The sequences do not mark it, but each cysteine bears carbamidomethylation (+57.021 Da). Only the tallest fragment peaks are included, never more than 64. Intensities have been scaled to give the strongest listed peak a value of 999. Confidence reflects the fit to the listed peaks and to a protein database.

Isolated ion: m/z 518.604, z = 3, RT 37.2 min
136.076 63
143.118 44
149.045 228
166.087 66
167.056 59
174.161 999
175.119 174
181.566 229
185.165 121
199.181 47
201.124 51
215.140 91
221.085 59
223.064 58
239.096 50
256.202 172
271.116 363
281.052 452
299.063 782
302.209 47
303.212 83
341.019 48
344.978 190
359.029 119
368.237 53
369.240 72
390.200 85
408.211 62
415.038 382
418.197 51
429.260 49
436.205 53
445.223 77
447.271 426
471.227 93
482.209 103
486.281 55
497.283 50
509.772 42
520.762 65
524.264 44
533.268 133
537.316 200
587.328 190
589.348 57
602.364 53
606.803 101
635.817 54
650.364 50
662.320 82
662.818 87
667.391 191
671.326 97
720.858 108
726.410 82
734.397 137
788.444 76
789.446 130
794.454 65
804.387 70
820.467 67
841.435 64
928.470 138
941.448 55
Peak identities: y1 +R at 175.119 | y4 +MK(ac)I at 589.348 | y5 +H at 726.410 | y6 +D at 841.435 | y7 +S at 928.470 | y8++ +H at 533.268 | y9++ +F at 606.803 | y10++ +E at 671.326 | y11++ +V at 720.858 | y8-H2O++ at 524.264 | y10-H2O++ at 662.320 | a2 at 185.165 | imm K(ac) at 143.118 | y10-H2O++ 13C at 662.818
Candidates, best first:
1) IVEFHSDHMK(ac)IR - 0.90
PTMs: acetylation on K10
Formula: C69H108N20O19S
Matched intensity: 15%
Cleavages seen: 9 of 11
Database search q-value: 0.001
Protein's organism: Saccharomyces cerevisiae
Stretches of unproven order: M9-I11

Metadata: The sample was obtained from Saccharomyces cerevisiae. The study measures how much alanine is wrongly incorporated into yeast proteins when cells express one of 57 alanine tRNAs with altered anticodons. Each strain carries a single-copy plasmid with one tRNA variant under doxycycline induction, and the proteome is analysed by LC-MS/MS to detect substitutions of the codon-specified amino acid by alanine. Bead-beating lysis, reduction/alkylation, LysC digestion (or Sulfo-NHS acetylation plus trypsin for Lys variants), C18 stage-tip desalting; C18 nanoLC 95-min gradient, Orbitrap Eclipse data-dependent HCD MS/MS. Recorded for this sample: material: cells; medium: medium lacking leucine and uracil. Enzymatic digestion was performed using trypsin. Instrument: Orbitrap Eclipse; fragmentation: HCD.